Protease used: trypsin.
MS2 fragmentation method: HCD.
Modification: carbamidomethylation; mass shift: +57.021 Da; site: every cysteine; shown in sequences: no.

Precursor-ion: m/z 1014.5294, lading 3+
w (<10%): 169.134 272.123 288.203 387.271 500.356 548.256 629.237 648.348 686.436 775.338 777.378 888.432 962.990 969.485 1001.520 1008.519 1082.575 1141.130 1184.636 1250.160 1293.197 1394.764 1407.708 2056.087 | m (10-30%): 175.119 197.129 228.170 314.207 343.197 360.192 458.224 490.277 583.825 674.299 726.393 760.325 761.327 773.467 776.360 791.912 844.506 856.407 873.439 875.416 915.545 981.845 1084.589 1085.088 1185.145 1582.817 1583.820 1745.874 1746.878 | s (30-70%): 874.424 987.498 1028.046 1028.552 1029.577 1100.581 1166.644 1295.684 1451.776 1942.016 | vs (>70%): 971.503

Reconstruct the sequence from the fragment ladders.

Since the precursor at m/z 1014.5294 has charge 3+, its neutral mass is 3040.566 Da.

y series, read from the C-terminus, starting from water plus a proton (19.018):
y1 175.119: +156.101 = R
y2 288.203: +113.084 = L/I
y3 387.271: +99.068 = V
y4 500.356: +113.085 = L/I
y5 686.436: +186.080 = W
y6 773.467: +87.031 = S
y7 844.506: +71.039 = A
y8 915.545: +71.039 = A
y9 1029.577: +114.032 = N
y10 1166.644: +137.067 = H
y11 1295.684: +129.040 = E
y12 1394.764: +99.080 = V
y13 1451.776: +57.012 = G
y14 1582.817: +131.041 = M
y15 1745.874: +163.057 = Y
From the final y ion to the full peptide (MH+): 1295.70 = a gap that this step does not resolve

Take a proton (1.007) as the start and read the b series from the N-terminus:
b2 228.170: +227.163 = tentatively K + V, order unknown
b3 343.197: +115.027 = D
b4 458.224: +115.027 = D
b6 674.299: +216.075 = tentatively D + T, or E + S, order unknown
b7 761.327: +87.028 = S
b8 874.424: +113.097 = L/I
b9 987.498: +113.074 = L/I
b10 1100.581: +113.083 = L/I

b 1100.581 plus y 1745.874 differs from the neutral mass plus two protons by 196.13 = tentatively P + V, order unknown

The steps fix [227.163 Da]DD[216.075 Da]SLLL[196.13 Da]YMGVEHNAASWLVLR, where a mass stands for residues that they leave open. Mass does not tell L from I, so L stands for either.

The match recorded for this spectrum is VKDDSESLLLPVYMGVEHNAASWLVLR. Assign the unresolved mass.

- VK: calculated 227.163, observed 227.163
- SE: calculated 216.075, observed 216.075
- PV: calculated 196.121, observed 196.13
Peptide mass: 3040.569 Da (calculated).

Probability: 99%
Peak identities:
ion	m/z
y1+	175.119
y2+	288.203
y3+	387.271
y4+	500.356
y5+	686.436
y6+	773.467
y7+	844.506
y8+	915.545
y9+	1029.577
y10+	1166.644
y10++	583.825
y11+	1295.684
y11++	648.348
y12+	1394.764
y13+	1451.776
y13++	726.393
y14+	1582.817
y14++	791.912
y15+	1745.874
y15++	873.439
y17+	1942.016
y17++	971.503
y18++	1028.046
y19++	1084.589
y20++	1141.130
y21++	1184.636
y25++	1407.708
b2+	228.170
b3+	343.197
b4+	458.224
b6+	674.299
b7+	761.327
b8+	874.424
b9+	987.498
b10+	1100.581
y17-NH3++	962.990
b8-H2O+	856.407
b9-H2O+	969.485
b10-H2O+	1082.575
prec-H2O+++	1008.519
internal-PV-CO	169.134
internal-PV	197.129
internal-SLL	314.207
internal-PVY	360.192
internal-PVYMG	548.256
y18++ iso1	1028.552
y19++ iso1	1085.088
y21++ iso1	1185.145
y14+ iso1	1583.820
y15+ iso1	1746.878